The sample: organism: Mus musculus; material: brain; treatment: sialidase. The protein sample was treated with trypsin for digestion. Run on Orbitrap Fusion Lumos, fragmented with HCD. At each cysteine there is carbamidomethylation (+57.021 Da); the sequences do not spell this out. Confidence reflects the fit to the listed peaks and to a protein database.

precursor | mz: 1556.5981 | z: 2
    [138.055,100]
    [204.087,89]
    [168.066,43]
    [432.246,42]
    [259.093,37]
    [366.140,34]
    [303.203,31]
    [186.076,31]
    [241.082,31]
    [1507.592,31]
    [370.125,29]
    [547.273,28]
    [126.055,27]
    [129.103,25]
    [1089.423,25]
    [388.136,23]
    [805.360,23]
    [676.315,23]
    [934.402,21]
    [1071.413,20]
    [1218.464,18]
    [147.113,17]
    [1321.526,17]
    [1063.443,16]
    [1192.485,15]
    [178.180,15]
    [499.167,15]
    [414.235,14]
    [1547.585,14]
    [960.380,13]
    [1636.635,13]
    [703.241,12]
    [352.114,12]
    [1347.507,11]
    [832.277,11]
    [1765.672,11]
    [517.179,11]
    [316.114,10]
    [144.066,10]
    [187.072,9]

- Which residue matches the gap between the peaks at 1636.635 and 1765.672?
  The residue mass of glutamate (E) is 129.043, which matches the gap of 129.037.

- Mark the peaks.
  147.11 (y1); 303.20 (y3); 432.25 (y4); 547.27 (y5); 676.32 (y6); 805.36 (y7); 934.40 (y8); 1063.44 (y9); 1192.49 (y10); 1321.53 (y11); 1507.59 (y13); 1636.64 (y14); 1765.67 (y15); 259.09 (b2); 388.14 (b3); 517.18 (b4); 703.24 (b6); 832.28 (b7); 960.38 (b8); 1089.42 (b9); 1218.46 (b10); 1347.51 (b11); 129.10 (y1-H2O); 414.24 (y4-H2O); 241.08 (b2-H2O); 370.13 (b3-H2O); 499.17 (b4-H2O); 1071.41 (b9-H2O); 1547.59 (precursor-H2O^2); 187.07 (internal EG); 316.11 (internal EEG)

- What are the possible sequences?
    EEEEEGEKEEEEEGQ[+0.9840]EEEEEEDEGVK, 95%